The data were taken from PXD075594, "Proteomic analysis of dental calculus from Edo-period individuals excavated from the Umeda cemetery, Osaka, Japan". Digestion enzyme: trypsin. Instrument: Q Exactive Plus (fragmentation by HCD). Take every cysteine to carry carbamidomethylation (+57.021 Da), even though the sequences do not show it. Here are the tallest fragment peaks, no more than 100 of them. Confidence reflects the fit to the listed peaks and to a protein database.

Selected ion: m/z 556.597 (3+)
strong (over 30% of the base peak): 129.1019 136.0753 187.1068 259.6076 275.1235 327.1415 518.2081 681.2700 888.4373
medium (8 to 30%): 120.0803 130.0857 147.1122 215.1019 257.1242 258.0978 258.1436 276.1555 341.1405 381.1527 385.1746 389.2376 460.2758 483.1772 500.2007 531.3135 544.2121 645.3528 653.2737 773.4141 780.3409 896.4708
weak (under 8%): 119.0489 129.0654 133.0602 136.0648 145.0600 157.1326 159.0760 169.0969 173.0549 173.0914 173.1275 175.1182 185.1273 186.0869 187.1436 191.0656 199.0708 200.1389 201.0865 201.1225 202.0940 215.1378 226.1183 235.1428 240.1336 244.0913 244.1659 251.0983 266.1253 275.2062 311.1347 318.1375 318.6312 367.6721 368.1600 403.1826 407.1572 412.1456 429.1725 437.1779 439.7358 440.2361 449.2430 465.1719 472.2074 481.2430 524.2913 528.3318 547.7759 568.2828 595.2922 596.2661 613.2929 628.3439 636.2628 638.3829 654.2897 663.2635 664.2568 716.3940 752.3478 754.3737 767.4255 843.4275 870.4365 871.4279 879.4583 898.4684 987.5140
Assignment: HHQN[Deamidated]YVN[Deamidated]GANAALEK [0.98]
Chemical formula: C71H106N22O25 | Backbone bonds with an ion: 13 of 14 | Neutral mass: 1666.769 Da | Residues the ladder does not order: none
Labelled peaks:
147.11  y1 +K
276.16  y2 +E
389.24  y3 +L
460.28  y4 +A
531.31  y5 +A
645.35  y6 +N
716.39  y7 +A
773.41  y8 +G
888.44  y9 +N[Deamidated]
987.51  y10 +V
275.12  b2 +HH
403.18  b3 +Q
202.09  b3++
518.21  b4 +N[Deamidated]
259.61  b4++
681.27  b5 +Y
341.14  b5++
780.34  b6 +V
129.10  y1-H2O
130.09  y1-NH3
258.14  y2-H2O
870.44  y9-H2O
385.17  b3-H2O
500.20  b4-H2O
251.10  b4-NH3++
663.26  b5-H2O
653.27  a5
752.35  a6
129.07  GA internal
145.06  N[Deamidated]G-CO internal
157.13  AL-CO internal
173.05  N[Deamidated]G internal
185.13  AL internal
186.09  AN internal
187.11  VN[Deamidated]-CO internal
215.10  VN[Deamidated] internal
244.09  QN[Deamidated] internal
257.12  ANA internal
266.13  HQ internal
381.15  HQN[Deamidated] internal
407.16  QN[Deamidated]Y internal
544.21  HQN[Deamidated]Y internal
136.08  Y immonium